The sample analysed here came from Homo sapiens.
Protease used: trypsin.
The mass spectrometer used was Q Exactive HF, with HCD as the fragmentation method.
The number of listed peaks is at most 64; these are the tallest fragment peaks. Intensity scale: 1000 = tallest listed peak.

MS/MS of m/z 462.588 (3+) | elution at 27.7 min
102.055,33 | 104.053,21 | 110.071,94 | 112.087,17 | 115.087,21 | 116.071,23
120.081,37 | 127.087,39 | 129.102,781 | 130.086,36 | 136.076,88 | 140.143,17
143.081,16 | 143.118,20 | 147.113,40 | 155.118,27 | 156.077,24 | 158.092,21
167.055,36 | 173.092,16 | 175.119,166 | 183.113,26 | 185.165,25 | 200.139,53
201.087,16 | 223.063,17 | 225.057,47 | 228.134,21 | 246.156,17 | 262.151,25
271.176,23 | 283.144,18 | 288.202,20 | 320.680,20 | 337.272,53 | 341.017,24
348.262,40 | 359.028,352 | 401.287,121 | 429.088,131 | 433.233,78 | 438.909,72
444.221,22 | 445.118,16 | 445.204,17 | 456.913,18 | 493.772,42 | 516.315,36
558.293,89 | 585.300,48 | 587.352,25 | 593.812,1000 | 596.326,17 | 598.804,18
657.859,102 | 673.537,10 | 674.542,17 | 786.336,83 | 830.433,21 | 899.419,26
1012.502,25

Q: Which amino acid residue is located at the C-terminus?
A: The residue is arginine (R).

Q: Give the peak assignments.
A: y10++ = 593.812, y1 = 175.119, y3 = 401.287, y11++ = 657.859, y9++ = 558.293, y11+++ = 438.909, b2 = 200.139, y10-NH3++ = 585.300, y8++ = 493.772, b3-H2O++ = 127.087, y4 = 516.315, immonium E = 102.055, b2-NH3 = 183.113, y5 = 587.352, b3 = 271.176, y1-NH3 = 158.092, y7 = 830.433, y2 = 288.202, precursor-NH3+++ = 456.913, immonium R-NH3 = 112.087, AE internal = 201.087, AE-CO internal = 173.092

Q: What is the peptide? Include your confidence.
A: AKAERENADIIR [0.99]